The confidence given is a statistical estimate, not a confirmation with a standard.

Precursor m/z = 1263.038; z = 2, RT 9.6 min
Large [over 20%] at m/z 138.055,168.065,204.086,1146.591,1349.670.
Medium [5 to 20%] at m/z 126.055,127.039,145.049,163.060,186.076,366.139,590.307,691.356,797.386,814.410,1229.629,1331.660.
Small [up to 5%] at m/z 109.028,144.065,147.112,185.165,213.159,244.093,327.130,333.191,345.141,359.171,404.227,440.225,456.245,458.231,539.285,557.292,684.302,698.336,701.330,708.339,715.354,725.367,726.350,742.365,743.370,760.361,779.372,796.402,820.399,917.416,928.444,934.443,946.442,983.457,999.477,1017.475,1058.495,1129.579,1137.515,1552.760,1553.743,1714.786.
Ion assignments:
- 138.055: HexNAc fragment
- 144.065: HexNAc fragment
- 147.112: y1
- 168.065: HexNAc-2H2O
- 185.165: a2
- 186.076: HexNAc-H2O
- 204.086: HexNAc
- 213.159: b2
- 244.093: int. NE
- 327.130: int. NET-18
- 333.191: y2
- 345.141: int. NET
- 359.171: int. TWA
- 366.139: HexHexNAc
- 404.227: y3
- 456.245: b4
- 539.285: b5-18
- 557.292: b5
- 590.307: y4
- 691.356: y5
- 725.367: b6-18
- 726.350: b6-17
- 743.370: b6
- 796.402: b7-18
- 797.386: b7-17
- 814.410: b7
- 820.399: y6
- 917.416: y7-17
- 934.443: y7
- 983.457: b8-17
- 1146.591: Y0
- 1349.670: Y1
- 1552.760: Y2
- 1714.786: Y3
Leading candidate: VIN[Glycan:HexNAc2Hex6]ETWAWK
Match probability: 90%
Lower-ranked matches: nothing close
Mods: an N-glycan of composition HexNAc2Hex6 on N3; Intensity explained: 77%; Cleavages seen: 7 of 8; Precursor neutral mass: 2524.061 Da

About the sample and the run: Digested with trypsin. MS used: Orbitrap Fusion Lumos.